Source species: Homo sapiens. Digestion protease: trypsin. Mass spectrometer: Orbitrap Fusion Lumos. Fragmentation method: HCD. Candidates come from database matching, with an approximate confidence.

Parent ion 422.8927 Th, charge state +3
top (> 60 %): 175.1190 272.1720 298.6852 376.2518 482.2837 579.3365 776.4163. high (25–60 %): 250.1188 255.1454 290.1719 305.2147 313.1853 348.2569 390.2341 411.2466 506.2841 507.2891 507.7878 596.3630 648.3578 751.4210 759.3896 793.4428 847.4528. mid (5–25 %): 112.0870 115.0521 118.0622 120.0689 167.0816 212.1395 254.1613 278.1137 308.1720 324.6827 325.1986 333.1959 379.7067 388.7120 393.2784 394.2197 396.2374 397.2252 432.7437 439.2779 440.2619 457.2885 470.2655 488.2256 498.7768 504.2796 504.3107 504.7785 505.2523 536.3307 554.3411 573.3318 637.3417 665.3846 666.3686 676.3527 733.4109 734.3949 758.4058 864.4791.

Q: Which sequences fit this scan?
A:
1. (+304.21)-AQS(+79.97)PARPR 0.99

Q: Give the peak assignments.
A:
imm R-NH3	112.0870
y1	175.1190
y2-H2O	254.1613
y2-NH3	255.1454
y2	272.1720
y5-NH3++	290.1719
y5++	298.6852
intact tag	305.2147
int. PAR	325.1986
y6-H3PO4++	333.1959
a1	348.2569
b1	376.2518
parent-H3PO4+++	390.2341
y7-H3PO4++	397.2252
y3-NH3	411.2466
y4-NH3	482.2837
b2	504.3107
b3-H3PO4	573.3318
y5-NH3	579.3365
y5	596.3630
y6-H3PO4	665.3846
y7-H3PO4	793.4428

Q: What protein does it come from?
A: Microtubule cross-linking factor 3 (MTCL3, Q5TF21), residues 39 to 46.

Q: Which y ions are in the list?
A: y1, y2 and y5.